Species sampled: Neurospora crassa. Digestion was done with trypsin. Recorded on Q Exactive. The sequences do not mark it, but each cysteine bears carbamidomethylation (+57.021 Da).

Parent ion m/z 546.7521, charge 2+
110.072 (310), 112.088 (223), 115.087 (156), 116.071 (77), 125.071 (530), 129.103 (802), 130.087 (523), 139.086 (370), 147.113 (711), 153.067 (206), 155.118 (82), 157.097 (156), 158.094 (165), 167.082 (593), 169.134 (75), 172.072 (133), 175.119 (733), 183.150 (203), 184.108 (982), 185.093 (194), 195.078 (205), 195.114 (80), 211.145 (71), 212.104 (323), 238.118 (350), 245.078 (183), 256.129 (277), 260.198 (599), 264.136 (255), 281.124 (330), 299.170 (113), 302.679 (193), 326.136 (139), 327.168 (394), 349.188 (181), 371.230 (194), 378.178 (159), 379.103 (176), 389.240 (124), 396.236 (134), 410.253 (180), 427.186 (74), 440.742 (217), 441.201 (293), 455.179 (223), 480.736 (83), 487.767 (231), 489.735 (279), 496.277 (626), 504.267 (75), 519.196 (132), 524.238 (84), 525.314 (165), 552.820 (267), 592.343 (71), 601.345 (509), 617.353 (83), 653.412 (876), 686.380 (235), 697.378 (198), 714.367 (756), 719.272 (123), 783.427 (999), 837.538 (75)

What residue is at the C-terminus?
K, that is, lysine.

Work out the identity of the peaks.
783.427 y7-H3PO4, 184.108 a2, 129.103 y1-H2O, 147.113 y1, 260.198 y2, 130.087 y1-NH3, 212.104 b2, 441.201 y7++, 489.735 y8++, 686.380 y6-H3PO4, 440.742 y8-H3PO4++, 195.078 b2-NH3, 371.230 y3-H2O, 378.178 b4-H3PO4, 389.240 y3, 719.272 int(PPS(+79.97)LDE), 617.353 y5, 504.267 y4

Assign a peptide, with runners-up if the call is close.
  NPPS(+79.97)LDELK (prob. 99%)

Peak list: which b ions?
b2.

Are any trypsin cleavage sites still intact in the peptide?
Missed cleavages: none.